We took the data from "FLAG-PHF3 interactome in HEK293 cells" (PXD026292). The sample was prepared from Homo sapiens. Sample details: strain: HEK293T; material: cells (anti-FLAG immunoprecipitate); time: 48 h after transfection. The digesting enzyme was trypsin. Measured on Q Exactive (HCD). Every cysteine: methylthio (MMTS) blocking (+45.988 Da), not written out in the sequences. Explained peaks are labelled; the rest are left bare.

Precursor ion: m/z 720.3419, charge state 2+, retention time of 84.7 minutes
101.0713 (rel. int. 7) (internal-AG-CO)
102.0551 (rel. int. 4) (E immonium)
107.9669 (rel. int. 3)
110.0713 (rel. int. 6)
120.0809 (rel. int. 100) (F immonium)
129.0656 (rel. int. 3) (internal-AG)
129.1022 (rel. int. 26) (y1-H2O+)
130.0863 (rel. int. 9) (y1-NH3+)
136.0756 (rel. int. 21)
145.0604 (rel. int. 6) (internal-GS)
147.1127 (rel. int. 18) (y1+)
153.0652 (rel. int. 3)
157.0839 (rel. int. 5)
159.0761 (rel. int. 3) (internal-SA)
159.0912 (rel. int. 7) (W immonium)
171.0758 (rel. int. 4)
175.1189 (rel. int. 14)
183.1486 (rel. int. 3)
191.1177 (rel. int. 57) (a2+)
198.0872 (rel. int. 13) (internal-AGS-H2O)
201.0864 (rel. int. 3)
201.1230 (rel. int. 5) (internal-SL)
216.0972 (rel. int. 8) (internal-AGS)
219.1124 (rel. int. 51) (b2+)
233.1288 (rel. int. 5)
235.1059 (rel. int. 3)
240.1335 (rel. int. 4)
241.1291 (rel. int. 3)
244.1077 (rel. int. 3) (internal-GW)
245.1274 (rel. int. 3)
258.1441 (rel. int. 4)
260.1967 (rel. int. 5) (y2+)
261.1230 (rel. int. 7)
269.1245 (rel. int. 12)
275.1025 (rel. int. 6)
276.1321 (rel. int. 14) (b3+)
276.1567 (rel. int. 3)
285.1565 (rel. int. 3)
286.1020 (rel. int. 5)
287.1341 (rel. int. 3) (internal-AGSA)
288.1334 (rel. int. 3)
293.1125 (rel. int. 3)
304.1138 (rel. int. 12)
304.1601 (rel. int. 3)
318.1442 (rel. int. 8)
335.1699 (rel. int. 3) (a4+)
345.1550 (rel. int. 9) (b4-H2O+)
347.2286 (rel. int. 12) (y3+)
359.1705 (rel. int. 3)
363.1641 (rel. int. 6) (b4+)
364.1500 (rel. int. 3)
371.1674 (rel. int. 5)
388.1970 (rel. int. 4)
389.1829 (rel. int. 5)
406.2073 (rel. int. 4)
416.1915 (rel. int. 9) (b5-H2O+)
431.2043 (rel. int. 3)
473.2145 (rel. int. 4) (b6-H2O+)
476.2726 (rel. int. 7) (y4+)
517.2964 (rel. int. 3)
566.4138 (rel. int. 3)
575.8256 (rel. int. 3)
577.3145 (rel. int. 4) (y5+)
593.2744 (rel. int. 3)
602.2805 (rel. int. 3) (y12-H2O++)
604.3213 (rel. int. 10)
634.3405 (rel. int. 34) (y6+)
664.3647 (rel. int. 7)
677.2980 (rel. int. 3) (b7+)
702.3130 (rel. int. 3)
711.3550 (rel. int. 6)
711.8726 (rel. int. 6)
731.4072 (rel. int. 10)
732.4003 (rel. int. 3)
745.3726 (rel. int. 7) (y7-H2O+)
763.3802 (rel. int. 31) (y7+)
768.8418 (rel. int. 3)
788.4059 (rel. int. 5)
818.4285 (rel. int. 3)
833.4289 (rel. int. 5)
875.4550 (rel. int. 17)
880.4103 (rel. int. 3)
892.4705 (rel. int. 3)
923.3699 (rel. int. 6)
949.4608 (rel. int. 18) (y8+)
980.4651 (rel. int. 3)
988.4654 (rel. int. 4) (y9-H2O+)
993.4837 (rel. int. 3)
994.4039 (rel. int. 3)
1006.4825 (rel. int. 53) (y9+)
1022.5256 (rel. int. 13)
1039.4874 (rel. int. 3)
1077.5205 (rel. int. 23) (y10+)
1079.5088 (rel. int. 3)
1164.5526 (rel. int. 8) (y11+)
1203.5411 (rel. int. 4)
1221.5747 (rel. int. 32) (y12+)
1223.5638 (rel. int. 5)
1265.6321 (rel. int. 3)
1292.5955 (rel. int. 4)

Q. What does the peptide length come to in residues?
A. Its length is 14 residues.

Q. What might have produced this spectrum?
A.
* FAGSAGWEGTESLK (0.99)

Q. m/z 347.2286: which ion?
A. Ion y3+ is the peak at m/z 347.2286: the last 3 residues (SLK), charge 1+.

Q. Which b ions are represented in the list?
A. b2, b3, b4 and b7.

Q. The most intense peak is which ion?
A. m/z 120.0809 = F immonium; the immonium ion of phenylalanine.

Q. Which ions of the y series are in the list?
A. y1, y2, y3, y4, y5, y6, y7, y8, y9, y10, y11 and y12.